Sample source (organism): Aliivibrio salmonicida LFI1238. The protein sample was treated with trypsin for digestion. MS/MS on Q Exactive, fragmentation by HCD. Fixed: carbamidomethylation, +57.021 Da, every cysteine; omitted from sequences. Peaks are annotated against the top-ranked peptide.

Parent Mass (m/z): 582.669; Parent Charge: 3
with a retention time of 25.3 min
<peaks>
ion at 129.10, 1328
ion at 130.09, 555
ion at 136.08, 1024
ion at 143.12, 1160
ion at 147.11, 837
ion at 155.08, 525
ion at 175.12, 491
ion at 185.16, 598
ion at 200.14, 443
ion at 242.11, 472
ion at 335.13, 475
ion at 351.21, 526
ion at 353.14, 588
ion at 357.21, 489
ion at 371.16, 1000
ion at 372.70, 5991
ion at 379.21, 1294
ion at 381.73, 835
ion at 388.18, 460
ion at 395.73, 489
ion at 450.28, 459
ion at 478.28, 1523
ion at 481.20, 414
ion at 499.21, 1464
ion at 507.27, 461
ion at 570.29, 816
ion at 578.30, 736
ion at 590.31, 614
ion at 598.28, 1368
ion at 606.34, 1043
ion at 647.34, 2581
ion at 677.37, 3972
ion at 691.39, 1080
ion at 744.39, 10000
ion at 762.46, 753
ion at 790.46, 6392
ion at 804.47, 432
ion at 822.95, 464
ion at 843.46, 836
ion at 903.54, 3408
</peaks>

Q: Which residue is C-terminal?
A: That is lysine (K).

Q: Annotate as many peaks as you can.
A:
| m/z | ion |
|---|---|
| 147.11 | y1 |
| 590.31 | y5 |
| 647.34 | y6 |
| 744.39 | y7 |
| 372.70 | y7(2+) |
| 843.46 | y8 |
| 379.21 | b4 |
| 478.28 | b5 |
| 606.34 | b6 |
| 677.37 | b7 |
| 790.46 | b8 |
| 395.73 | b8(2+) |
| 903.54 | b9 |
| 129.10 | y1-H2O |
| 130.09 | y1-NH3 |
| 357.21 | y3-NH3 |
| 143.12 | a2 |
| 351.21 | a4 |
| 450.28 | a5 |
| 762.46 | a8 |
| 155.08 | int(PG) |
| 242.11 | int(PGS) |
| 371.16 | int(PGSE) |
| 499.21 | int(PGSEQ) |
| 598.28 | int(PGSEQV) |

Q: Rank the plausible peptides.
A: {"VAAHVQALIVPGSEQVK": "confident, 99%"}

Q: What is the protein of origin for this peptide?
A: 3-isopropylmalate dehydratase large subunit (leuC, B6ELJ8), residues 369 to 385.

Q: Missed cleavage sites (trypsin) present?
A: None were missed.